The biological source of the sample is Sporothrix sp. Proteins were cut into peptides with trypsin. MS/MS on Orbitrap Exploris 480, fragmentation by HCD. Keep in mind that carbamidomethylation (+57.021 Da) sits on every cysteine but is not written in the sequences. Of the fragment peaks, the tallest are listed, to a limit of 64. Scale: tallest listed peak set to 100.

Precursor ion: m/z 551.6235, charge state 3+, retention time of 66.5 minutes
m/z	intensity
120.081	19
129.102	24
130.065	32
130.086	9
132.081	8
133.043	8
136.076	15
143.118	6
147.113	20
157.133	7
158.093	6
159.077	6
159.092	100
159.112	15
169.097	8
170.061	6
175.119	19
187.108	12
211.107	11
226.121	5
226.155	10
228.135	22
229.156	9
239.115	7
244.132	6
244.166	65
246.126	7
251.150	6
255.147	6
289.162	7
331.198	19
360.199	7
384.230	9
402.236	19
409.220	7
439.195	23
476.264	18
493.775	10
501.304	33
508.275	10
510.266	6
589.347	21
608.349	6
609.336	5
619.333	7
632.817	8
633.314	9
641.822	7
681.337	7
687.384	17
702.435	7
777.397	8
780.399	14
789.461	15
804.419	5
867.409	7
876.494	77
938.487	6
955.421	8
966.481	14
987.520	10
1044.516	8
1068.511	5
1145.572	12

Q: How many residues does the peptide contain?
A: 15 residues.

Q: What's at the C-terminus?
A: K (lysine).

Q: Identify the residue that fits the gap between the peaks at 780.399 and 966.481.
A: It works out to 186.082, which fits tryptophan (W) (residue mass 186.079).

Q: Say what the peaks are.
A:
ion	m/z
y1	147.113
y2	244.166
y3	331.198
y4	402.236
y5	501.304
y6	687.384
y10	1145.572
y11²⁺	641.822
y14²⁺	777.397
b2	187.108
b6	609.336
b8	780.399
b9	966.481
y1-H2O	129.102
y1-NH3	130.086
y2-H2O	226.155
y11-H2O²⁺	632.817
y11-NH3²⁺	633.314
b2-H2O	169.097
a2	159.112
a9	938.487
internal SA	159.077
internal HT	239.115
internal LH	251.150
internal SALH	409.220
W immonium	159.092

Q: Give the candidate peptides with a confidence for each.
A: VSALHTGNWWVASPK
Match confidence: confident

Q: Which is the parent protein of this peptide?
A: Cys-Gly metallodipeptidase (DUG1, A0ABP0CGV8, Sporothrix eucalyptigena), residues 376 to 390.

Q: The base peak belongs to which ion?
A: Assignment for m/z 159.092: W immonium, i.e. the immonium ion of tryptophan.